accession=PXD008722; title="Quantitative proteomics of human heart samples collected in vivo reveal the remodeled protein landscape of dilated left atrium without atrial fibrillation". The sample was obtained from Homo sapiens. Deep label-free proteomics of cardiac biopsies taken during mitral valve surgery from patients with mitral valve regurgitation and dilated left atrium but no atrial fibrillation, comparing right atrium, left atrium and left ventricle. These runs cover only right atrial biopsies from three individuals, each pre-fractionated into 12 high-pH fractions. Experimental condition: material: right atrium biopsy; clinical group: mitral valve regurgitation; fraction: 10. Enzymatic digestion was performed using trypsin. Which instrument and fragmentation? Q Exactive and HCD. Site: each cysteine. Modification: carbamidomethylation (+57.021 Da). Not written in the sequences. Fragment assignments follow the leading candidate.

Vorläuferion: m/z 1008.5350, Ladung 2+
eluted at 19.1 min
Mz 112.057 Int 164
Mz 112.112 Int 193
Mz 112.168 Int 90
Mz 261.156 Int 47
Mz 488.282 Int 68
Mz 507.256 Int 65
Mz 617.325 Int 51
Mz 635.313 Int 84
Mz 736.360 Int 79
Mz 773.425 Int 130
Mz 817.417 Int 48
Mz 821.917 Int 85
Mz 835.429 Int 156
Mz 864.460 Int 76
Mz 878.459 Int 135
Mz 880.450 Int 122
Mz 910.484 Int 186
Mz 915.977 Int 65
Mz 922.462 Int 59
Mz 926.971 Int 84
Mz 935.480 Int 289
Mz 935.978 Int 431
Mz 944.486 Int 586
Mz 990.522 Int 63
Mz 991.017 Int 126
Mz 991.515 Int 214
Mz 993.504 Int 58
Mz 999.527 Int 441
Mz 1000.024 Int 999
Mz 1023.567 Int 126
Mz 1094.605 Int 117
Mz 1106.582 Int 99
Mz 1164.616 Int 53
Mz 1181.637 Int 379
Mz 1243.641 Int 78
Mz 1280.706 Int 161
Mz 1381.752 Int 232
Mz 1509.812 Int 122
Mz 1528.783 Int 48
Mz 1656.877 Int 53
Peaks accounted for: 261.156: y2, 488.282: y4, 507.256: b5, 617.325: y5, 635.313: b6, 736.360: b7, 773.425: y6, 817.417: b8-H2O, 821.917: b15(2+), 835.429: b8, 878.459: b16(2+), 910.484: y7, 915.977: y16(2+), 922.462: b9, 926.971: b17-NH3(2+), 935.480: b17(2+), 935.978: y17-NH3(2+), 944.486: y17(2+), 993.504: b10, 999.527: p-H2O(2+), 1000.024: p-NH3(2+), 1023.567: y8, 1094.605: y9, 1106.582: b11, 1164.616: y10-NH3, 1181.637: y10, 1243.641: b12, 1280.706: y11, 1381.752: y12, 1509.812: y13, 1528.783: b14, 1656.877: y14
What it could be:
1. KGSSFQTVSALHRENLNK	almost certain
Calculated mass: 2015.0548 Da
Explained intensity: 84%
Bonds covered: 16 of 17
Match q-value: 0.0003